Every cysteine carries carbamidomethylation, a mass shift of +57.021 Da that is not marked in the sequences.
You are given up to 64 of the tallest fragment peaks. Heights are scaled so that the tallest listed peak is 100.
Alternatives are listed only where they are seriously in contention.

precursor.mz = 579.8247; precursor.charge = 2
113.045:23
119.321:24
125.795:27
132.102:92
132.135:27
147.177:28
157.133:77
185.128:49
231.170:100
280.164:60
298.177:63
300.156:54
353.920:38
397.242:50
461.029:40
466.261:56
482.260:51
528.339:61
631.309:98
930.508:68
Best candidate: ALDMSLPSLVL, 99%
PTMs: none; Calculated mass: 1157.6366 Da; Error: -1.5 ppm; Organism: Homo sapiens; Observed mass: 1157.635 Da
Fragment annotation:
132.102  y1
231.170  y2
528.339  y5
185.128  b2
300.156  b3
631.309  b6
157.133  a2
280.164  int(SLP-H2O)
298.177  int(SLP)
397.242  int(PSLV)

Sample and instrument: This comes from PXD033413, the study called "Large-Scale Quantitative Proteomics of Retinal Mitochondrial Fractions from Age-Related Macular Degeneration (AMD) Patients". The sample was obtained from Homo sapiens. Recorded for this sample: material: retinal pigment epithelium, organelle-enriched fraction; clinical group: early AMD (Minnesota Grading System stage 2). For digestion, trypsin was used. The instrument was Orbitrap Fusion Lumos.